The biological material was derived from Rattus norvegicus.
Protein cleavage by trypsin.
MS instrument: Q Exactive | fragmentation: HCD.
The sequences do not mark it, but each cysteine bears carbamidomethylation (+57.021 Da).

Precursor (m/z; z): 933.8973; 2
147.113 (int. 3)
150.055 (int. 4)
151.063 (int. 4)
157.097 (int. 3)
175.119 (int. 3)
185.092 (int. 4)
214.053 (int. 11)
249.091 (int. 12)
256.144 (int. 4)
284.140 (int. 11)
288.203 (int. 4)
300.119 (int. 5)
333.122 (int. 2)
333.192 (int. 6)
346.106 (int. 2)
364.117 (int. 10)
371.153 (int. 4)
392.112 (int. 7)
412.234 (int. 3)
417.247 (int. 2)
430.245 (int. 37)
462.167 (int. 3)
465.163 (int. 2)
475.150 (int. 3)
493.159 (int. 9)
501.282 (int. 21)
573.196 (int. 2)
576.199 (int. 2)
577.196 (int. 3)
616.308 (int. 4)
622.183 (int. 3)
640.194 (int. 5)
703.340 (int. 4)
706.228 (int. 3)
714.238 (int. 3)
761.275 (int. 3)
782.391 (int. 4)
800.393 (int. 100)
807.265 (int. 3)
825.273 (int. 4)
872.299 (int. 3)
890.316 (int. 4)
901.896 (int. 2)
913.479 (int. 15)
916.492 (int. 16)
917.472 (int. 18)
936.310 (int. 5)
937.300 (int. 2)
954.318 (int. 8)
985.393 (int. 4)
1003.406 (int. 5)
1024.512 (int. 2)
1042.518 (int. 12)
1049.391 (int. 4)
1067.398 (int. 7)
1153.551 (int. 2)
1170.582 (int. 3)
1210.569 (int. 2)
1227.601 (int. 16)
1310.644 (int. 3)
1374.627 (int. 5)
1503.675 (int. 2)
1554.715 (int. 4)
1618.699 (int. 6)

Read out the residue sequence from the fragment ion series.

The precursor at m/z 933.8973, charge 2+, has a neutral mass of 1865.780 Da.

y ladder (C-terminus first), start = water + proton (19.018):
y1 147.113: +128.095 = K
y2 333.192: +186.079 = W
y3 430.245: +97.053 = P
y4 501.282: +71.037 = A
y5 616.308: +115.026 = D
y6 703.340: +87.032 = S
y7 800.393: +97.053 = P
y8 913.479: +113.086 = L/I
y9 1042.518: +129.039 = E
y10 1170.582: +128.064 = Q
y11 1227.601: +57.019 = G
y12 1374.627: +147.026 = M(+15.99)
y13 1503.675: +129.048 = E
y14 1618.699: +115.024 = D
Step from the final y ion to the whole peptide (MH+): 248.09 = a gap that fits M(+15.99) + T (order open)

b ladder from the N-terminus, baseline proton = 1.007:
b2 249.091: +248.084 = a gap that fits M(+15.99) + T (order open)
b3 364.117: +115.026 = D
b4 493.159: +129.042 = E
b5 640.194: +147.035 = M(+15.99)
b7 825.273: +185.079 = a gap that fits A + N, or G + Q (order open)
b8 954.318: +129.045 = E
b9 1067.398: +113.080 = L/I

Combined: [248.084]DEM[Oxidation]GQELPSDAPWK. These steps give only the mass of each gap. L stands for leucine or isoleucine, which have the same mass.

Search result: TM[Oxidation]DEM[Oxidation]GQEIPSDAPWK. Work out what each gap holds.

The gap of 248.084 is TM[Oxidation], calculated 248.083.
The whole peptide comes to 1865.781 Da, against 1865.780 measured.

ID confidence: 0.99
Ion assignments: y1 = 147.113, y2 = 333.192, y3 = 430.245, y4 = 501.282, y5 = 616.308, y6 = 703.340, y7 = 800.393, y8 = 913.479, y9 = 1042.518, y10 = 1170.582, y11 = 1227.601, y12 = 1374.627, y13 = 1503.675, y14 = 1618.699, b2 = 249.091, b3 = 364.117, b4 = 493.159, b5 = 640.194, b7 = 825.273, b8 = 954.318, b9 = 1067.398, y3-H2O = 412.234, y9-H2O = 1024.512, y10-NH3 = 1153.551, y11-NH3 = 1210.569, y12-CH4SO = 1310.644, y14-CH4SO = 1554.715, b2-CH4SO = 185.092, b3-CH4SO = 300.119, b3-H2O = 346.106, b4-H2O = 475.150, b5-CH4SO = 576.199, b5-H2O = 622.183, b7-CH4SO = 761.275, b7-H2O = 807.265, b8-CH4SO = 890.316, b8-H2O = 936.310, b9-CH4SO = 1003.406, b9-H2O = 1049.391, a4 = 465.163, precursor-CH4SO^2+ = 901.896, internal-PW-CO = 256.144, internal-PW = 284.140, internal-M[Oxidation]GQ = 333.122, internal-PSDA = 371.153, internal-M[Oxidation]DE = 392.112, internal-EM[Oxidation]GQ = 462.167